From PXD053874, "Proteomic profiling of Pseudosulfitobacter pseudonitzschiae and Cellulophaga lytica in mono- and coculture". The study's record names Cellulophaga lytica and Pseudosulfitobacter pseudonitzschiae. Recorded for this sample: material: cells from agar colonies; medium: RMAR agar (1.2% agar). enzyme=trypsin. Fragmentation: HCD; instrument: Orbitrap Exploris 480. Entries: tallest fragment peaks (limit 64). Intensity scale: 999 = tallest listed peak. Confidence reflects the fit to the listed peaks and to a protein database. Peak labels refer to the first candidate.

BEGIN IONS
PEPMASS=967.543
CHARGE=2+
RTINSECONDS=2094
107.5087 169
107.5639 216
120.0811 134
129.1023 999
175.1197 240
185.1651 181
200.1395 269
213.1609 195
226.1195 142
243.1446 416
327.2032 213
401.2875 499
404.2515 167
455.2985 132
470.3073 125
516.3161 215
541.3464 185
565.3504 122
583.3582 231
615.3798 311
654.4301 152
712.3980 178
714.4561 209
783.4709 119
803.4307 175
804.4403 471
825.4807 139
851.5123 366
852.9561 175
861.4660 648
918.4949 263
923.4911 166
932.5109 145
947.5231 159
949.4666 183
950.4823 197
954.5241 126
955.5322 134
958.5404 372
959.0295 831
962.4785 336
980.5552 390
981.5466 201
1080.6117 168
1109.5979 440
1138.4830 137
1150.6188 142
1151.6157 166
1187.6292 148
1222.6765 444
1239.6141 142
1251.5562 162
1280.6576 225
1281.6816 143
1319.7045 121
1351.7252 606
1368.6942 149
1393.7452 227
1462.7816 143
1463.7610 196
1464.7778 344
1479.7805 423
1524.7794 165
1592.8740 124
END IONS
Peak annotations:
ion	m/z
y1	175.1197
a2	185.1651
b2	213.1609
int NK	243.1446
b3	327.2032
y3	401.2875
b4	455.2985
y4	516.3161
b5-H2O	565.3504
b5	583.3582
y5	615.3798
b6	712.3980
y6	714.4561
y13²⁺	804.4403
b7	825.4807
y7	851.5123
y14-NH3²⁺	852.9561
y14²⁺	861.4660
b8	954.5241
b8 iso1	955.5322
prec-H2O²⁺	958.5404
prec-NH3²⁺	959.0295
y8	980.5552
y9	1109.5979
y10	1222.6765
b11	1319.7045
y11	1351.7252
y12	1479.7805
Putative peptide: VINKQELEEHVVDLLR (99%)
Modifications: none; Elemental formula: C85H144N24O27; Backbone bonds with an ion: 13 of 15; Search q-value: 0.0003; Measured neutral mass: 1933.071 Da; Residues the ladder does not order: V1-I2